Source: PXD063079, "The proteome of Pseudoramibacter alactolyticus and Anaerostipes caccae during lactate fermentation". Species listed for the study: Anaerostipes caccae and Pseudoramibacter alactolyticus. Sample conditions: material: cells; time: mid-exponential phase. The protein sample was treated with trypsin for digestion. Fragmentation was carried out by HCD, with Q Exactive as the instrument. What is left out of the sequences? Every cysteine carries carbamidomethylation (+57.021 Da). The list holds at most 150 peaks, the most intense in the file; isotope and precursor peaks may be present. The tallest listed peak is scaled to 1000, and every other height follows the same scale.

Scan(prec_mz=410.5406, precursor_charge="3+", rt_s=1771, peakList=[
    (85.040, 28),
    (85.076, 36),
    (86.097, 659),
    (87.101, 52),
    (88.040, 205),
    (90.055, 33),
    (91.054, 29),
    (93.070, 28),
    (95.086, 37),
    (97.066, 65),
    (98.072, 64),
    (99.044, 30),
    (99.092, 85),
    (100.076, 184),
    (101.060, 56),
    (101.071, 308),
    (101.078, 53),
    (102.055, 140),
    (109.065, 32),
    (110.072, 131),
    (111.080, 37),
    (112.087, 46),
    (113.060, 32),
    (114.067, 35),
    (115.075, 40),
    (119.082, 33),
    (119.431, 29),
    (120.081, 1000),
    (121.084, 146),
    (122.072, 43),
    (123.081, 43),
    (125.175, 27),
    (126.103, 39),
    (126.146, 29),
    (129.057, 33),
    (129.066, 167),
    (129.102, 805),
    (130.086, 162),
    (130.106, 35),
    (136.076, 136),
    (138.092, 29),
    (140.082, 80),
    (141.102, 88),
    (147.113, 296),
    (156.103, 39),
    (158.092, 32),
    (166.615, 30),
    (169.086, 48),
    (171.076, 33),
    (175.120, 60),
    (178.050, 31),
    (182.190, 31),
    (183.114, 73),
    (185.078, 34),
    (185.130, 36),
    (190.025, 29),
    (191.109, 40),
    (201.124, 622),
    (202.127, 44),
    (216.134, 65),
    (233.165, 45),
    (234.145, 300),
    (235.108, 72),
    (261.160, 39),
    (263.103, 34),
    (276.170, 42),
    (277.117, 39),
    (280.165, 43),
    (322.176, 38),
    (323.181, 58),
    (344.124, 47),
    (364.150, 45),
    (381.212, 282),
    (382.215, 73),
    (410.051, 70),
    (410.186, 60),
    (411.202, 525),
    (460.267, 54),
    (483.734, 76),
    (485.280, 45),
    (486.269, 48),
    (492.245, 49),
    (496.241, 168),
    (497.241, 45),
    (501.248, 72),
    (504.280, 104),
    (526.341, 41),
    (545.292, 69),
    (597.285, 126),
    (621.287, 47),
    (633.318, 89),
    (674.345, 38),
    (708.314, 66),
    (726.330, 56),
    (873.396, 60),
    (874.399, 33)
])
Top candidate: DLKFETDFSK
Assignment confidence: 99%
Modified residues: none
Elemental formula: C56H84N12O19
Explained intensity: 61%
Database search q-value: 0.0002
Protein: Inosine-5'-monophosphate dehydrogenase (guaB, B0MGB3)
Residues: 137-146
Species: Anaerostipes caccae
Precursor neutral mass: 1228.600 Da
Order not fixed by the main ion series: D1-L2
Peak identities: y1 = 147.113; y2 = 234.145; y3 = 381.212; y3++ = 191.109; y4 = 496.241; y5 = 597.285; y6 = 726.330; y7 = 873.396; y8++ = 501.248; b4 = 504.280; b5 = 633.318; y1-H2O = 129.102; y1-NH3 = 130.086; y2-H2O = 216.134; y6-H2O = 708.314; y8-H2O++ = 492.245; b4-H2O = 486.269; a1 = 88.040; a2 = 201.124; internal-FS = 235.108; internal-DF = 263.103; internal-KF = 276.170; internal-FE = 277.117; internal-TDF = 364.150; Imm-L/I = 86.097; Imm-E = 102.055; Imm-F = 120.081; Imm-L/I iso1 = 87.101; Imm-F iso1 = 121.084; y1-H2O iso1 = 130.106; a2 iso1 = 202.127; y3 iso1 = 382.215; y4 iso1 = 497.241; y7 iso1 = 874.399